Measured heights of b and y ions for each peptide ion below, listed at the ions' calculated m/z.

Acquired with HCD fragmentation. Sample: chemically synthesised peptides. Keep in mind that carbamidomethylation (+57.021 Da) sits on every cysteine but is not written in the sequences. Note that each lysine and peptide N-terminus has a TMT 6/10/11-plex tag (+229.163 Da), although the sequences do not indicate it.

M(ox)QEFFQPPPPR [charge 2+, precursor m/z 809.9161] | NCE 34
175.119 11 y1
272.172 8 y2
369.224 24 y3
377.206 11 b1
466.277 28 y4
505.264 4 b2
563.330 100 y5
634.307 10 b3
691.389 13 y6
781.375 19 b4
838.457 18 y7
928.444 11 b5
985.525 26 y8
1056.502 17 b6
1114.568 12 y9
1242.627 18 y10

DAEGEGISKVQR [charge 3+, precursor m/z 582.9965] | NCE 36
175.119 66 y1
303.178 7 y2
345.197 34 b1
380.256 6 y4^2
402.246 8 y3
416.234 15 b2
423.772 11 y5^2
480.314 4 y6^2
508.824 69 y7^2
545.277 47 b3
601.856 63 y9^2
602.298 21 b4
666.378 16 y10^2
673.372 67 b9^2
701.896 100 y11^2
722.906 50 b10^2
731.341 47 b5
786.935 88 b11^2
788.362 89 b6
846.536 21 y5
901.446 15 b7
988.478 5 b8
1016.641 9 y7
1202.705 8 y9
1331.748 2 y10

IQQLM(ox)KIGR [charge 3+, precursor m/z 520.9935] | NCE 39
175.119 81 y1
232.140 22 y2
343.254 81 b1
345.224 22 y3
351.745 28 y4^2
471.313 100 b2
481.805 6 y6^2
599.371 94 b3
608.878 22 b6^2
609.863 14 y8^2
665.420 11 b7^2
693.931 14 b8^2
712.456 22 b4

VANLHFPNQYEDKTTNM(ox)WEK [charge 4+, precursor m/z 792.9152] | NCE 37
329.239 5 b1
376.276 20 y1
382.734 64 b5^2
400.276 5 b2
456.269 12 b6^2
505.318 13 y2
514.319 41 b3
561.817 2 b8^2
625.846 3 b9^2
627.403 100 b4
691.398 10 y3
753.377 2 y14^3
756.418 6 y8^2
764.462 31 b5
813.932 2 y9^2
829.412 1 b12^2
838.433 2 y4
878.453 3 y10^2
911.530 10 b6
952.476 1 y5
959.985 3 y11^2
1024.014 1 y12^2
1081.035 2 y13^2
1129.562 6 y14^2
1154.571 1 y7